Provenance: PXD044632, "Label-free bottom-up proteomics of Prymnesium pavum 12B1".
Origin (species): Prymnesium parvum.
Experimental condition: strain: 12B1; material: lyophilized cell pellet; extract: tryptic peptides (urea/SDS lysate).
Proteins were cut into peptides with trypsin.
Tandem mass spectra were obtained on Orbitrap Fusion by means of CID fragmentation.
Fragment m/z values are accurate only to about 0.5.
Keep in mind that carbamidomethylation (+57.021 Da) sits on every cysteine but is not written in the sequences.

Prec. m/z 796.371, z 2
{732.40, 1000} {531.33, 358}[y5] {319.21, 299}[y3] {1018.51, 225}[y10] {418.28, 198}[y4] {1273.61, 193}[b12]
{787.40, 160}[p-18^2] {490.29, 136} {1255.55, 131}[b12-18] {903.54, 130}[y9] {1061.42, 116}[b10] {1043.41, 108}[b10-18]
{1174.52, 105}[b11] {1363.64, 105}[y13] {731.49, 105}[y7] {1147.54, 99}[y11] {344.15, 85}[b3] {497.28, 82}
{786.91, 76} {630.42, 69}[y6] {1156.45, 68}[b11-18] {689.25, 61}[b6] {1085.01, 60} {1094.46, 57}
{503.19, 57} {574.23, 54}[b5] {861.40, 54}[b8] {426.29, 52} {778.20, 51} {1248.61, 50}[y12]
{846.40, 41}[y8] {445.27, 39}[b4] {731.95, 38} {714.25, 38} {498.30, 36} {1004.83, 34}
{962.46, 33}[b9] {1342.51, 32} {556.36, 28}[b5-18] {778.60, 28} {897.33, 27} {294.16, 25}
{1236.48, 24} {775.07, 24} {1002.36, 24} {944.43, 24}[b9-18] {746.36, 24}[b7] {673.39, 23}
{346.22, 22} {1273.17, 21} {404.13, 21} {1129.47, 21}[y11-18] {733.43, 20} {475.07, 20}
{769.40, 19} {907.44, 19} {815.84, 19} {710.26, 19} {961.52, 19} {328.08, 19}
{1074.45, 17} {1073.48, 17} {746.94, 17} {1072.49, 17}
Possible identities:
1. VEDTEDGDTVLVSGR | 99%
PTMs: none; Calculated mass: 1590.7373 Da; Intensity explained: 57%; Organism: Prymnesium parvum